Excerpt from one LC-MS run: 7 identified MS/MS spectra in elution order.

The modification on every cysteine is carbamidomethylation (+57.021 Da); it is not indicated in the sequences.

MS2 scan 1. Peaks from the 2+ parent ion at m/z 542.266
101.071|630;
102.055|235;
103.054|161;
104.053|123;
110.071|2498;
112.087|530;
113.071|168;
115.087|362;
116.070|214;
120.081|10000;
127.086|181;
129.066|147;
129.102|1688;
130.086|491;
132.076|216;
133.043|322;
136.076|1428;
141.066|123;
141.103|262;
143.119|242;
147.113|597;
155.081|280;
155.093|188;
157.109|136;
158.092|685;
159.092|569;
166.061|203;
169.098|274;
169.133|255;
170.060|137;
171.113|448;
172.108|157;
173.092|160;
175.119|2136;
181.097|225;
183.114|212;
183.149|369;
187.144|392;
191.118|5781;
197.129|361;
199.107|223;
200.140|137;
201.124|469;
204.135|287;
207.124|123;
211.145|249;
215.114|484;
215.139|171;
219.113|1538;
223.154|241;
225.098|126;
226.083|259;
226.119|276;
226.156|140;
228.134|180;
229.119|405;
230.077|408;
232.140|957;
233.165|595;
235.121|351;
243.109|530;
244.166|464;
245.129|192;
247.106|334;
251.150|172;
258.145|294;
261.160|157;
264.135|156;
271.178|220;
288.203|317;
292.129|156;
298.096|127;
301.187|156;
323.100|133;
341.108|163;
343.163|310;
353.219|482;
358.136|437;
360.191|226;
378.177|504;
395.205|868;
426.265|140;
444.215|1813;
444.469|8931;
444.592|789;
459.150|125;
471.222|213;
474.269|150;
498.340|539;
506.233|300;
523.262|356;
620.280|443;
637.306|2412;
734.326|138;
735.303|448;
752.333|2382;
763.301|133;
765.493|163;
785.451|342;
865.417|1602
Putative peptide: AFLDNQYGR
Confidence in the match: 0.99
Modified residues: none
Intensity explained: 54%
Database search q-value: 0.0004
Source protein: Tegument antigen (CSKR_100329, A0A8T1MJ79)
Annotation: 175.12 = y1 +R, 232.14 = y2 +G, 395.21 = y3 +Y, 523.26 = y4 +Q, 637.31 = y5 +N, 752.33 = y6 +D, 865.42 = y7 +L, 219.11 = b2 +AF, 157.11 = y1-H2O, 158.09 = y1-NH3, 215.11 = y2-NH3, 378.18 = y3-NH3, 506.23 = y4-NH3, 620.28 = y5-NH3, 734.33 = y6-H2O, 735.30 = y6-NH3, 191.12 = a2, 201.12 = internal LD-CO, 229.12 = internal LD, 230.08 = internal DN, 233.17 = internal FL-CO, 243.11 = internal NQ, 261.16 = internal FL, 264.14 = internal QY-CO, 292.13 = internal QY, 343.16 = internal LDN, 358.14 = internal DNQ, 471.22 = internal LDNQ, 101.07 = imm Q, 112.09 = imm R-NH3, 120.08 = imm F, 136.08 = imm Y

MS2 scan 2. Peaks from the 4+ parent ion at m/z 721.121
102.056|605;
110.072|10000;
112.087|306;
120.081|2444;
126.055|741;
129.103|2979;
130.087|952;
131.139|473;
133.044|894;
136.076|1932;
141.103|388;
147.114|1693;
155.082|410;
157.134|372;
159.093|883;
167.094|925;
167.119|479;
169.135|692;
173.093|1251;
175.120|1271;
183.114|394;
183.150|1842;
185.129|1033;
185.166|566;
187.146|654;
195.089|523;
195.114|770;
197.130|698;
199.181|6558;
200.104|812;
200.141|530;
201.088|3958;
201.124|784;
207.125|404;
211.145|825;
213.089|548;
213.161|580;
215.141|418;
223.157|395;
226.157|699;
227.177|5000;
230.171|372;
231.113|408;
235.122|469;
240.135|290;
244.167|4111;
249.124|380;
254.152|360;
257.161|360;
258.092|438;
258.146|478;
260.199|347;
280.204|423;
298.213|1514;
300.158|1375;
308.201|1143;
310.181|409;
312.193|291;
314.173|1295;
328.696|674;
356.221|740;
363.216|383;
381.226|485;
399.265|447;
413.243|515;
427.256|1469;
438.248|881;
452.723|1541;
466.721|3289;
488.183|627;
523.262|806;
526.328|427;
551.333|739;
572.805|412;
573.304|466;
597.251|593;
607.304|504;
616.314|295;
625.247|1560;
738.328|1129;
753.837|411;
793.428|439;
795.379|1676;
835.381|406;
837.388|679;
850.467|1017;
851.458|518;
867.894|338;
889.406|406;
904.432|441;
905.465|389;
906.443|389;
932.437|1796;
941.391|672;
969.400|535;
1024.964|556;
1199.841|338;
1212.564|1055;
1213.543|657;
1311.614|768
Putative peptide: LIAEVPPIPCTEHIVSCDGGGGALGHPK
Confidence in the match: 0.99
Modified residues: only the fixed ones
Intensity explained: 51%
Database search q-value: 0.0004
Source protein: NADH dehydrogenase [ubiquinone] iron-sulfur protein 6, mitochondrial (CSKR_202349, A0A8T1MW07)
Annotation: 147.11 = y1 +K, 244.17 = y2 +P, 381.23 = y3 +H, 438.25 = y4 +G, 551.33 = y5 +L, 793.43 = y9, 850.47 = y10 +G, 1212.56 = y13 +SCD, 1311.61 = y14 +V, 1024.96 = y20^2, 227.18 = b2 +LI, 298.21 = b3 +A, 427.26 = b4 +E, 526.33 = b5 +V, 129.10 = y1-H2O, 130.09 = y1-NH3, 226.16 = y2-H2O, 363.22 = y3-H2O, 837.39 = y17-NH3^2, 280.20 = b3-H2O, 199.18 = a2, 399.27 = a4, 300.16 = internal AEV, 308.20 = internal PPI, 314.17 = internal IAE, 413.24 = internal IAEV, 488.18 = internal PCTE, 625.25 = internal PCTEH, 738.33 = internal PCTEHI, 102.06 = imm E, 110.07 = imm H, 133.04 = imm C(cam)

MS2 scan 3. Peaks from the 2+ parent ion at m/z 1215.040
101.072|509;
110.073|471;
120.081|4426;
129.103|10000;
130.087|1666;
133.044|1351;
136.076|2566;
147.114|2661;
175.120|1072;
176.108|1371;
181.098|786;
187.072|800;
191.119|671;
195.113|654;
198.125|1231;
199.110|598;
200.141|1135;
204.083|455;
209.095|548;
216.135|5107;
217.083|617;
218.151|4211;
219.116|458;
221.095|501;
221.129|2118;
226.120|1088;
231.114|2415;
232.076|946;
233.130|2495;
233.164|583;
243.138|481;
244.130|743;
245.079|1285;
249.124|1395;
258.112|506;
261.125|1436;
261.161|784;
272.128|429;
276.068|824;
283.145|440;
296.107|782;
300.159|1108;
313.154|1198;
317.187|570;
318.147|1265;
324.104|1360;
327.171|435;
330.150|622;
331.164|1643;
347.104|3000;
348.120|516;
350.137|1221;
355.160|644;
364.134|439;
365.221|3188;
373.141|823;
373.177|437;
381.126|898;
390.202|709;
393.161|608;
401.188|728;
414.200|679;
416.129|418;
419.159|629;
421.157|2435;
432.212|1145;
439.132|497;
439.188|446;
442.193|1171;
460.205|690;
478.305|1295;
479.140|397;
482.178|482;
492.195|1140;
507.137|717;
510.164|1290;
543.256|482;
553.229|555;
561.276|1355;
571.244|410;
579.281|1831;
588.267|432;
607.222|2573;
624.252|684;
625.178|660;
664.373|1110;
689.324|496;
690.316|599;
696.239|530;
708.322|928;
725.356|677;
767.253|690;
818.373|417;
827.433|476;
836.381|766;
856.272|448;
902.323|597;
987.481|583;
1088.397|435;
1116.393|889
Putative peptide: FTSKDEQPYCADCYGELFAK
Confidence in the match: 0.99
Modified residues: only the fixed ones
Intensity explained: 57%
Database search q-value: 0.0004
Annotation: 147.11 = y1 +K, 218.15 = y2 +A, 365.22 = y3 +F, 478.31 = y4 +L, 664.37 = y6 +GE, 827.43 = y7 +Y, 249.12 = b2 +FT, 579.28 = b5 +SKD, 708.32 = b6 +E, 836.38 = b7 +Q, 129.10 = y1-H2O, 130.09 = y1-NH3, 200.14 = y2-H2O, 231.11 = b2-H2O, 318.15 = b3-H2O, 690.32 = b6-H2O, 818.37 = b7-H2O, 221.13 = a2, 300.16 = internal GEL, 313.15 = internal SKD-H2O, 331.16 = internal SKD, 347.10 = internal CAD, 350.14 = internal YGE, 355.16 = internal EQP, 381.13 = internal CYG, 390.20 = internal ELF, 421.16 = internal PYC, 432.21 = internal TSKD, 439.13 = internal DCY, 460.21 = internal SKDE, 492.20 = internal PYCA, 507.14 = internal CADC, 607.22 = internal PYCAD, 767.25 = internal PYCADC, 101.07 = imm Q, 120.08 = imm F, 133.04 = imm C(cam), 136.08 = imm Y

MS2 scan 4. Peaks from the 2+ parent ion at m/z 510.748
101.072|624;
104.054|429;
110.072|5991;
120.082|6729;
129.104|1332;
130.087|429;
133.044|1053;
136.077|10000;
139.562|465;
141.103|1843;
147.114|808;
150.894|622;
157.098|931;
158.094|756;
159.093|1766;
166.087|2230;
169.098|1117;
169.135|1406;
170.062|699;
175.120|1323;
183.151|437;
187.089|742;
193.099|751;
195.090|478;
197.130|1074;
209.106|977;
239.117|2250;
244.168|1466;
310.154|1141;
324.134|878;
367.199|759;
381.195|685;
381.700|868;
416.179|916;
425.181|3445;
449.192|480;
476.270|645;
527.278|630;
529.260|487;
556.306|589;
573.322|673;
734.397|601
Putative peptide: THADPLGYF
Confidence in the match: 0.90
Modified residues: none
Intensity explained: 52%
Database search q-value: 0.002
Annotation: 166.09 = y1 +F, 239.12 = b2 +TH, 310.15 = b3 +A, 425.18 = b4 +D, 110.07 = imm H, 120.08 = imm F, 136.08 = imm Y

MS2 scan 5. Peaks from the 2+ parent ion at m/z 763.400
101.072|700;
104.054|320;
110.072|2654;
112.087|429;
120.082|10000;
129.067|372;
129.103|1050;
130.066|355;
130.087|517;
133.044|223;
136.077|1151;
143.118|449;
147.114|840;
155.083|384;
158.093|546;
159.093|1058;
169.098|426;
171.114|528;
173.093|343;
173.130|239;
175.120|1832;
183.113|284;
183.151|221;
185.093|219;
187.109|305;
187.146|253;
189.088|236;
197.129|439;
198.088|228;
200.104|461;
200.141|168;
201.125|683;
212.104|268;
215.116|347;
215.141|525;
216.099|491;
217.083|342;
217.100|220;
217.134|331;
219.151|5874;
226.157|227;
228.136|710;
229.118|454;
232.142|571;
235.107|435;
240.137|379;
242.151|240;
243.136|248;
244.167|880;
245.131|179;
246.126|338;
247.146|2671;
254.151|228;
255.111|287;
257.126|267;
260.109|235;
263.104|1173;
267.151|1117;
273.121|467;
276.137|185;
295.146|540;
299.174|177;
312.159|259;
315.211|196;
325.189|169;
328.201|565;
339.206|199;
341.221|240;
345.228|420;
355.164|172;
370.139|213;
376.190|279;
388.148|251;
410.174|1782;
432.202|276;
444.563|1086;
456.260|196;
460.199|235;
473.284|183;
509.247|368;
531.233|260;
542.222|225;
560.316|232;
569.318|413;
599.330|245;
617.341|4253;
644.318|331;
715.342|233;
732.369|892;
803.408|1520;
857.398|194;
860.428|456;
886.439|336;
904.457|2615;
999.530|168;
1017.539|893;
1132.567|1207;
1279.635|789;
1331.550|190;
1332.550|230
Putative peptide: VFFDITADGSQLGR
Confidence in the match: 0.99
Modified residues: none
Intensity explained: 70%
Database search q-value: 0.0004
Annotation: 175.12 = y1 +R, 232.14 = y2 +G, 345.23 = y3 +L, 473.28 = y4 +Q, 560.32 = y5 +S, 617.34 = y6 +G, 732.37 = y7 +D, 803.41 = y8 +A, 904.46 = y9 +T, 1017.54 = y10 +I, 1132.57 = y11 +D, 1279.64 = y12 +F, 247.15 = b2 +VF, 509.25 = b4 +FD, 158.09 = y1-NH3, 215.12 = y2-NH3, 328.20 = y3-NH3, 456.26 = y4-NH3, 599.33 = y6-H2O, 715.34 = y7-NH3, 886.44 = y9-H2O, 999.53 = y10-H2O, 219.15 = a2, 143.12 = internal LG-CO, 155.08 = internal TA-H2O, 171.11 = internal LG, 173.09 = internal TA, 187.15 = internal IT-CO, 197.13 = internal IT-H2O, 198.09 = internal SQ-H2O, 201.13 = internal DI-CO, 215.14 = internal IT, 216.10 = internal SQ, 229.12 = internal DI, 235.11 = internal FD-CO, 242.15 = internal QL, 255.11 = internal GSQ-H2O, 263.10 = internal FD, 267.15 = internal FF-CO, 273.12 = internal GSQ, 295.15 = internal FF, 299.17 = internal QLG, 376.19 = internal FDI, 388.15 = internal DGSQ, 410.17 = internal FFD, 101.07 = imm Q, 112.09 = imm R-NH3, 120.08 = imm F

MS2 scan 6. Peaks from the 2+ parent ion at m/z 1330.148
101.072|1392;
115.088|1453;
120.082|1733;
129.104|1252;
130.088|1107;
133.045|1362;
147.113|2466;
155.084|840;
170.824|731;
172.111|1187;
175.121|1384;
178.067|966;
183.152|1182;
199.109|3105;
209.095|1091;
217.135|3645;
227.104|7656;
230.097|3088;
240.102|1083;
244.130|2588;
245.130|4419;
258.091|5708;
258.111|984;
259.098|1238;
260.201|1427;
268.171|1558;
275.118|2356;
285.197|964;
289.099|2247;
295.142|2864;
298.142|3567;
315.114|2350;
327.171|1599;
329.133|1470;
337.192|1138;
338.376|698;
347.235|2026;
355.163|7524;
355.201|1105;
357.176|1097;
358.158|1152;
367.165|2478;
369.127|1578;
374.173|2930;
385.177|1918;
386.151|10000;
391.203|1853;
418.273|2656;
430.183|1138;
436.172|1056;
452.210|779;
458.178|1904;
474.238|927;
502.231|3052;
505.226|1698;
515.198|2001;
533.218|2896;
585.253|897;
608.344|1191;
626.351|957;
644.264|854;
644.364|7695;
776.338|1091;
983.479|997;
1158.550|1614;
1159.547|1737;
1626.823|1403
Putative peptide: FPEQPCQFPLGSLGPCAEPEASLK
Confidence in the match: 0.90
Modified residues: only the fixed ones
Intensity explained: 51%
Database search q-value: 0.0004
Annotation: 147.11 = y1 +K, 260.20 = y2 +L, 347.24 = y3 +S, 418.27 = y4 +A, 644.36 = y6 +PE, 1158.55 = y11, 245.13 = b2 +FP, 374.17 = b3 +E, 502.23 = b4 +Q, 129.10 = y1-H2O, 130.09 = y1-NH3, 626.35 = y6-H2O, 217.14 = a2, 474.24 = a4, 298.14 = internal AEP, 315.11 = internal GPC, 355.16 = internal PEQ, 355.20 = internal PLGS, 385.18 = internal PEAS, 386.15 = internal QPC, 515.20 = internal EQPC, 533.22 = internal PCQF, 101.07 = imm Q, 120.08 = imm F, 133.05 = imm C(cam), 1159.55 = y11 isotope

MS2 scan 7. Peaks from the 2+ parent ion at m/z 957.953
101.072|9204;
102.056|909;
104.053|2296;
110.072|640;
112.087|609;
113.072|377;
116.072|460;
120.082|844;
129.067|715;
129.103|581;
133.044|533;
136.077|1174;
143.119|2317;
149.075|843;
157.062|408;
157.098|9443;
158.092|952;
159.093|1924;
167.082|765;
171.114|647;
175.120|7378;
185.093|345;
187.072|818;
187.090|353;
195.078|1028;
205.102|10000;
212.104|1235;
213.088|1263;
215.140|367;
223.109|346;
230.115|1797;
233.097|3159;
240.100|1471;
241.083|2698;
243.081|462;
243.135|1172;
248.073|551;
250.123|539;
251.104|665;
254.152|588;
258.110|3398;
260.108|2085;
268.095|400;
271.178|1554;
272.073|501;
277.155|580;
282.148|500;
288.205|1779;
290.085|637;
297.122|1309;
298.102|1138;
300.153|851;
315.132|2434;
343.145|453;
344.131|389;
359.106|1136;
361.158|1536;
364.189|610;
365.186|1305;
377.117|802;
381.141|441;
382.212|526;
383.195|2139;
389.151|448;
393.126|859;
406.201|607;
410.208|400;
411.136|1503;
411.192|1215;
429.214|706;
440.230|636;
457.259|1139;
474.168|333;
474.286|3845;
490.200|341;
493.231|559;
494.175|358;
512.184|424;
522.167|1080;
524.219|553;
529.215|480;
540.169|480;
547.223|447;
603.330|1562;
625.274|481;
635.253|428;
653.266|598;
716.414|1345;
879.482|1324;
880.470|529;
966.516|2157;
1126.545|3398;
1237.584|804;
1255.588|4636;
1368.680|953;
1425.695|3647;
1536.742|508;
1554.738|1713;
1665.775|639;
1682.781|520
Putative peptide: TMQEGIECSYLEWLR
Confidence in the match: 0.99
Modified residues: only the fixed ones
Intensity explained: 72%
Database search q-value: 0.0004
Annotation: 175.12 = y1 +R, 288.21 = y2 +L, 474.29 = y3 +W, 603.33 = y4 +E, 716.41 = y5 +L, 879.48 = y6 +Y, 966.52 = y7 +S, 1126.55 = y8 +C, 1255.59 = y9 +E, 1368.68 = y10 +I, 1425.70 = y11 +G, 1554.74 = y12 +E, 233.10 = b2 +TM, 361.16 = b3 +Q, 490.20 = b4 +E, 547.22 = b5 +G, 158.09 = y1-NH3, 271.18 = y2-NH3, 457.26 = y3-NH3, 1237.58 = y9-H2O, 1665.78 = y13-NH3, 343.15 = b3-H2O, 344.13 = b3-NH3, 529.22 = b5-H2O, 205.10 = a2, 143.12 = internal GI-CO, 171.11 = internal GI, 187.07 = internal EG, 215.14 = internal IE-CO, 223.11 = internal SY-CO, 230.12 = internal QE-CO, 240.10 = internal QE-H2O, 243.14 = internal IE, 248.07 = internal CS, 251.10 = internal SY, 258.11 = internal QE, 260.11 = internal MQ, 272.07 = internal EC-H2O, 277.16 = internal YL, 290.09 = internal EC, 297.12 = internal QEG-H2O, 315.13 = internal QEG, 359.11 = internal ECS-H2O, 364.19 = internal SYL, 377.12 = internal ECS, 389.15 = internal MQE, 393.13 = internal CSY-H2O, 406.20 = internal YLE, 411.14 = internal CSY, 429.21 = internal LEW, 493.23 = internal SYLE, 524.22 = internal CSYL, 101.07 = imm Q, 102.06 = imm E, 104.05 = imm M, 112.09 = imm R-NH3, 133.04 = imm C(cam), 136.08 = imm Y, 159.09 = imm W

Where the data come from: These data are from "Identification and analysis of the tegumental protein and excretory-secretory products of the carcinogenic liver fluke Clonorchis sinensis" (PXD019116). The study covers Rattus norvegicus and Clonorchis sinensis. Proteome characterisation of adult Clonorchis sinensis liver flukes, a carcinogenic parasite, to find excretory-secretory products, tegument proteins and outer surface proteins. Three fractions were each analysed once: 6-h culture supernatant, sequentially extracted tegument, and surface-biotinylated proteins purified by streptavidin. Recorded for this sample: time: adult stage. For digestion, trypsin was used. Instrument of acquisition: LTQ Orbitrap Elite.